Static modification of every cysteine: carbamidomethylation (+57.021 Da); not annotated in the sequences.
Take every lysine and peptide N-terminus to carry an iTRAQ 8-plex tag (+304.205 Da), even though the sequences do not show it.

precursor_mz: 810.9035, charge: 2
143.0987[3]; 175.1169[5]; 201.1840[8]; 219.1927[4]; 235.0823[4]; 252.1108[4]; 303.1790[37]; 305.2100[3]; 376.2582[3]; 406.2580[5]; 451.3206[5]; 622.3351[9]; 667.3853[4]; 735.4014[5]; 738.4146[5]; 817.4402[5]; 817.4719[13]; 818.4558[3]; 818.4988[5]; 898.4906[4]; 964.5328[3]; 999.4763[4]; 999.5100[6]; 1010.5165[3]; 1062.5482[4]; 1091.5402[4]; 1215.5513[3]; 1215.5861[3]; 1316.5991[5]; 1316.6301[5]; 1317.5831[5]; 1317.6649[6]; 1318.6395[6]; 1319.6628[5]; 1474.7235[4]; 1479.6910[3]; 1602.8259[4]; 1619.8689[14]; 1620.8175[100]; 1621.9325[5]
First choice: TTDLYTFGDQR
Assignment confidence: very strong
Mods: only the fixed ones; Elemental formula: C64[13C]7H109N18[15N]O24; Error: -10.7 ppm; Cleavages seen: 7 of 10; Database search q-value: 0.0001; Neutral mass: 1619.792 Da; Stretches of unproven order: T2-D3, F7-D9
Fragment ions:
1620.8175: precursor
303.1790: y2
622.3351: b3
1318.6395: b9
999.5100: b6
175.1169: y1
406.2580: b1
735.4014: b4
898.4906: b5
999.4763: y8
1215.5513: y10
305.2100: cleaved tag

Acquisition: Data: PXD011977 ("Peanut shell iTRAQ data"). Species: Arachis hypogaea. Protease: trypsin. Mass spectrometer: TripleTOF 5600.